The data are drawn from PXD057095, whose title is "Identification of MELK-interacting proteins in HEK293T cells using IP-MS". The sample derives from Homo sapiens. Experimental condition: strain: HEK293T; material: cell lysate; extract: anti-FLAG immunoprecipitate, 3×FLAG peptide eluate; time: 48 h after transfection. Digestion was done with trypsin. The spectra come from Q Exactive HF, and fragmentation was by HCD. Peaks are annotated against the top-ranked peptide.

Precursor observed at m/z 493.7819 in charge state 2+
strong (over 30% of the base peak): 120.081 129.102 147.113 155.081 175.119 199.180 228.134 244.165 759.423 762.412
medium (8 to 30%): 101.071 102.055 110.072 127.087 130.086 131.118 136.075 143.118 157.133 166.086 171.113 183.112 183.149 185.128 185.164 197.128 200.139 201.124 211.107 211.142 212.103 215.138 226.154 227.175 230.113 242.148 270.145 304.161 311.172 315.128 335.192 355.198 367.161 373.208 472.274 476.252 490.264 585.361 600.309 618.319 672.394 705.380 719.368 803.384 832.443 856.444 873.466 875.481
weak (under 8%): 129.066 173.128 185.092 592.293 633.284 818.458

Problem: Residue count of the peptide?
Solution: Residue count: 9.

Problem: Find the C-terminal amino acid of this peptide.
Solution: Lysine, symbol K.

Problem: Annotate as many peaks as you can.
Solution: 102.055 = imm(E), 129.102 = y1-H2O, 130.086 = y1-NH3, 147.113 = y1, 200.139 = a2, 211.107 = b2-NH3, 226.154 = y2-H2O, 228.134 = b2, 244.165 = y2, 355.198 = y3-H2O, 373.208 = y3, 472.274 = y4, 585.361 = y5, 672.394 = y6, 759.423 = y7, 856.444 = y8-NH3, 873.466 = y8

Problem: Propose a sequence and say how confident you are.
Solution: LNSSIVEPK
Chance of being right: 0.99